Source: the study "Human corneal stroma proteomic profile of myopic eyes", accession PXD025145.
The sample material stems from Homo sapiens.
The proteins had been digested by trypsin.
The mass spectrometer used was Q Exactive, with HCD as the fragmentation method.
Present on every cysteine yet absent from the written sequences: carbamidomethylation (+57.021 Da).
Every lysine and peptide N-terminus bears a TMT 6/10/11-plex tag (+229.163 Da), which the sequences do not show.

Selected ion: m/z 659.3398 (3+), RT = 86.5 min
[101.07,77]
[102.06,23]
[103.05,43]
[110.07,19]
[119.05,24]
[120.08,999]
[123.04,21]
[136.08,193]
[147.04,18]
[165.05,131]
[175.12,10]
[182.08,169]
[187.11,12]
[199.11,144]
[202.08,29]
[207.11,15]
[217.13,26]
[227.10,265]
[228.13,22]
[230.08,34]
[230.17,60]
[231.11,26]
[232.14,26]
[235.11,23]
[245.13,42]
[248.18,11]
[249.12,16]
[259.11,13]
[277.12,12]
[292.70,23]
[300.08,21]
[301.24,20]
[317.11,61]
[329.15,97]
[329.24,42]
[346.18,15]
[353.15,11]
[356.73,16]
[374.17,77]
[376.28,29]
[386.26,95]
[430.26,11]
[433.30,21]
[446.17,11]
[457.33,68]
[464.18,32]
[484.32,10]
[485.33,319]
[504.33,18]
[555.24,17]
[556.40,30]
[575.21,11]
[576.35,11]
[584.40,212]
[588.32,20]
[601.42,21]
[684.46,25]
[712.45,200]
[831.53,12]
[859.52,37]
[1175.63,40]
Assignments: 101.07 Q immonium; 102.06 E immonium; 120.08 F immonium; 136.08 Y immonium; 182.08 y1; 199.11 int(PE-CO); 202.08 int(SN); 207.11 int(FS-CO); 217.13 int(FP-CO); 227.10 int(PE); 228.13 int(VQ); 230.08 int(ND); 230.17 whole tag; 235.11 int(FS); 245.13 int(FP); 249.12 int(EF-CO); 259.11 int(EF-H2O); 277.12 int(EF); 301.24 a1; 317.11 int(SND); 329.15 y2; 329.24 b1; 374.17 int(FPE); 386.26 b2; 457.33 a3; 464.18 int(FSND); 485.33 b3; 555.24 y4; 556.40 a4; 584.40 b4; 684.46 a5; 712.45 b5; 831.53 a6; 859.52 b6; 1175.63 b9
Suggested sequence: VGVVQFSNDVFPEFY, probability 99%
Mods: only the fixed ones | Elemental formula: C92[13C]4H135N18[15N]O26 | Monoisotopic mass: 1974.9930 Da | Matched intensity: 86% | Backbone bonds with an ion: 10 of 14 | From protein: Collagen alpha-3(VI) chain (COL6A3, P12111) | Residues: 1475-1489 | Protein's organism: Homo sapiens | Specificity: one end was not made by the enzyme | Order not shown by the fragments: S7-D9, V10-F11, P12-E13